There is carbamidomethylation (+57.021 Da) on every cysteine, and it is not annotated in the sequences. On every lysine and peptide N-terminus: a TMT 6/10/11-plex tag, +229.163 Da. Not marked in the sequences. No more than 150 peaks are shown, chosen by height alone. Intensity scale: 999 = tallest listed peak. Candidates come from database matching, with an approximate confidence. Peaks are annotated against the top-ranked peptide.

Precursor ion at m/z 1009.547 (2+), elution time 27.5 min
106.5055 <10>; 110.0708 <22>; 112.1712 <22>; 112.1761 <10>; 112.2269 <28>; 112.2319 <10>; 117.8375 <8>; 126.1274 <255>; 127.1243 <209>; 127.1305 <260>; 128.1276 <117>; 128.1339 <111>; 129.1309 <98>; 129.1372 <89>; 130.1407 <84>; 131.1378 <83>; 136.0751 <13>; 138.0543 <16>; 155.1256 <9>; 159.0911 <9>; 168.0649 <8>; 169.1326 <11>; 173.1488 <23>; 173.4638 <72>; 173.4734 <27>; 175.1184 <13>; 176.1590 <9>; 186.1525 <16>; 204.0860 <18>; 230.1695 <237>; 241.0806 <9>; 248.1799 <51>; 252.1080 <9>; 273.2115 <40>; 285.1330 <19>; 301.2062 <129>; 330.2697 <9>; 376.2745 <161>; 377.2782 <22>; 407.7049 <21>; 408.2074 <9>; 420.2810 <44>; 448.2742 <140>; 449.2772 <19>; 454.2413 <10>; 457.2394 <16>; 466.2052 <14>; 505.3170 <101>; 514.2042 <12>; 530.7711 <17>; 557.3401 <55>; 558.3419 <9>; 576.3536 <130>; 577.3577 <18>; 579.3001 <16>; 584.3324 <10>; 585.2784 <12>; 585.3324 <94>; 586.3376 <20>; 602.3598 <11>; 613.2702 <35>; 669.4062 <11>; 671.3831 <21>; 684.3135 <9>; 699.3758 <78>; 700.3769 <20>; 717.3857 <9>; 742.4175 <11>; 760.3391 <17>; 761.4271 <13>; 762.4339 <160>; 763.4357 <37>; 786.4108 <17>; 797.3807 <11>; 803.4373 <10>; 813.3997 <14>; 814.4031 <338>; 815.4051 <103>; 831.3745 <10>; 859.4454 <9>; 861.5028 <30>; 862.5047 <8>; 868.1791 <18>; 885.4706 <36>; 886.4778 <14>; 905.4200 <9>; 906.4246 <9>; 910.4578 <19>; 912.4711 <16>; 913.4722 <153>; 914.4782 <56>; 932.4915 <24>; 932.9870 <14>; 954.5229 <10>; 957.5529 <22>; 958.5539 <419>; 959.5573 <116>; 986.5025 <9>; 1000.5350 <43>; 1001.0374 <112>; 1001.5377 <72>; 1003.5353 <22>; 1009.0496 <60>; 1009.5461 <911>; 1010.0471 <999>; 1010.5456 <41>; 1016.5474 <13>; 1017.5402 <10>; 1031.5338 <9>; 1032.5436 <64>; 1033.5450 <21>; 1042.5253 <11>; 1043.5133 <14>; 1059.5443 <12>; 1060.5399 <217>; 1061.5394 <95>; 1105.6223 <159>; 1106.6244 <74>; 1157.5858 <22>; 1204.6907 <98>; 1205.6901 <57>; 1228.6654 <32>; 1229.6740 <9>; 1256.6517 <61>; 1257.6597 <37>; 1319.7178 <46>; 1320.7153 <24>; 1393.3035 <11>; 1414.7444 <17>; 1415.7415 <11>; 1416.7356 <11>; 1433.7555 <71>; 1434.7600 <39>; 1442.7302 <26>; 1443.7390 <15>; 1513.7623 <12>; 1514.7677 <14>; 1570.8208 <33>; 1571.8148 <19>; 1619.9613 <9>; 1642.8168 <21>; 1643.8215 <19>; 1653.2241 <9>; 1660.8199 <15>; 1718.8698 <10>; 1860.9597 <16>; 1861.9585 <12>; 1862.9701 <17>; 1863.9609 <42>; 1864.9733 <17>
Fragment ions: y1 +K 376.27; y2 +E 505.32; y3 +A 576.35; y4 +W 762.43; y5 +V 861.50; y6 +P 958.55; y7 +F 1105.62; y8 +V 1204.69; y9 +D 1319.72; y10 +N 1433.76; y10++ 717.39; y11 +H 1570.82; y12++ +F 859.45; b1 +A 301.21; b2 +F 448.27; b3 +H 585.33; b4 +N 699.38; b5 +D 814.40; b6 +V 913.47; b6++ 457.24; b7 +F 1060.54; b7++ 530.77; b8 +P 1157.59; b8++ 579.30; b9 +V 1256.65; b10 +W 1442.73; b11 +A 1513.76; b12 +E 1642.82; y3-H2O 558.34; b5-NH3 797.38; b7-H2O 1042.53; b7-NH3 1043.51; b12-NH3++ 813.40; a1 273.21; a2 420.28; a3 557.34; a4 671.38; a5 786.41; a6 885.47; a7 1032.54; a9 1228.67; a10 1414.74; precursor-H2O++ 1000.54; precursor-NH3++ 1001.04; precursor++ 1009.55; int(HN) 252.11; int(FH) 285.13; int(PVWA) 454.24; int(HNDV) 466.21; int(FHND) 514.20; H immonium 110.07; W immonium 159.09; whole tag 230.17; reporter 126.13; reporter 127.12; reporter 127.13; reporter 128.13; reporter 128.13; reporter 129.13; reporter 129.14; reporter 130.14; reporter 131.14; y1 iso1 377.28; b2 iso1 449.28; y3 iso1 577.36; b3 iso1 586.34; b4 iso1 700.38; y4 iso1 763.44; b5 iso1 815.41; y5 iso1 862.50; a6 iso1 886.48; b6 iso1 914.48; y6 iso1 959.56; precursor-NH3++ iso1 1001.54; precursor++ iso1 1010.05; precursor++ iso2 1010.55; a7 iso1 1033.55; b7 iso1 1061.54; y7 iso1 1106.62; y8 iso1 1205.69; a9 iso1 1229.67; b9 iso1 1257.66; y9 iso1 1320.72; a10 iso1 1415.74; a10 iso2 1416.74; y10 iso1 1434.76; b10 iso1 1443.74; b11 iso1 1514.77; y11 iso1 1571.81; b12 iso1 1643.82
Proposed peptides:
* AFHNDVFPVWAEK | 0.99
Elemental formula: C91[13C]8H142N20[15N]2O23 | Share of listed intensity explained: 89% | Cleavages seen: 12 of 12 | Neutral mass: 2017.079 Da

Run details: Biological source: Thermochaetoides thermophila. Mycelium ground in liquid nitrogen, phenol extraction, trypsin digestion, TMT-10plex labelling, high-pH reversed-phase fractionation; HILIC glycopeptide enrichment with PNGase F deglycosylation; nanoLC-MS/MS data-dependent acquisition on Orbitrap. Protease: trypsin. MS2 spectra: HCD, acquired on Q Exactive Plus.